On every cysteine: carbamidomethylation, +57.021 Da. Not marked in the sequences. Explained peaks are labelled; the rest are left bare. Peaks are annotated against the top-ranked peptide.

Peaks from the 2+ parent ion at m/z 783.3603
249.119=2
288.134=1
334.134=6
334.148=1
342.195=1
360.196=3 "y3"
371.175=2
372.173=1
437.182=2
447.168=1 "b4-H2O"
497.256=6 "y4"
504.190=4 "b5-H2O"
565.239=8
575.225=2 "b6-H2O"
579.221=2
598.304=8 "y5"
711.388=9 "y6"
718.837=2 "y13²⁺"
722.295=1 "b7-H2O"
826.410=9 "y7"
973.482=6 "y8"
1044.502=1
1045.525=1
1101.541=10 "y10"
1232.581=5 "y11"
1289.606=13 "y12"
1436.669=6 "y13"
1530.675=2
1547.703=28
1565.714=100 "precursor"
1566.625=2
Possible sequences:
  EFGMGAFDLTHQGR [high]
Modified residues: none | Calculated monoisotopic mass: 1564.7093 Da | Error: -2.1 ppm | Share of listed intensity explained: 76% | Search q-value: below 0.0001 | Source protein: Uncharacterized protein (Amuc_2112, B2UPP3) | Observed mass: 1564.706 Da | Residues whose order the peaks leave open: G5-A6, Q12-R14

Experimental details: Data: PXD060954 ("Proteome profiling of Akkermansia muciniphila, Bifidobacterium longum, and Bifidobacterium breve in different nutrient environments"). The sample was sourced from Akkermansia muciniphila ATCC BAA-835. Experimental condition: strain: ATCC BAA-835; treatment: monoculture; medium: BHI base medium; material: cell pellet; time: 24 h. Peptides were produced with trypsin as the protease. Tandem mass spectra were obtained on timsTOF Pro.